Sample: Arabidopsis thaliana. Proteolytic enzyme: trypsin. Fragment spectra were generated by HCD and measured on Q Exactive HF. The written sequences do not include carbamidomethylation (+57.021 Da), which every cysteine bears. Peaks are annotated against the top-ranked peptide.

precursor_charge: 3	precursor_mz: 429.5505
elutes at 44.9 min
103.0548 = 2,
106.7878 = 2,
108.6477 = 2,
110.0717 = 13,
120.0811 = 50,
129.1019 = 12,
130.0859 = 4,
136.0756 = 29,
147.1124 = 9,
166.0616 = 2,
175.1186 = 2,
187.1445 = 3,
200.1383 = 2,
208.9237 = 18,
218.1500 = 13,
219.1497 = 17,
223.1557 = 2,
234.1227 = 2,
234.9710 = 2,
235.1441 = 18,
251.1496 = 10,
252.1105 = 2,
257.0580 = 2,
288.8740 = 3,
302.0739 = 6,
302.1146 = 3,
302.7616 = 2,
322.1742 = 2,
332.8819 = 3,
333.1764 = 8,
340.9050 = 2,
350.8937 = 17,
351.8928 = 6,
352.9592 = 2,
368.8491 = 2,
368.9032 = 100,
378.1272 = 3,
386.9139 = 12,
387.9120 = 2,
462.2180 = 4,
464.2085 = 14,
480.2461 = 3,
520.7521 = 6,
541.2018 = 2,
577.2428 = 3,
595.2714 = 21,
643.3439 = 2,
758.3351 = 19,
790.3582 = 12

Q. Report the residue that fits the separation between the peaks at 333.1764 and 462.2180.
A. A difference of 129.0416 is observed; it matches glutamate (E), residue mass 129.0426.

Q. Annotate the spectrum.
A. 120.0811 (immonium F) | 219.1497 (a2) | 464.2085 (y8^2+) | 110.0717 (immonium H) | 790.3582 (y7) | 129.1019 (y1-18) | 147.1124 (y1) | 333.1764 (y3) | 520.7521 (y9^2+) | 462.2180 (y4) | 130.0859 (y1-17) | 577.2428 (y5)

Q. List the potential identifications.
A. FVLHNVDEGEK (very strong, 99%)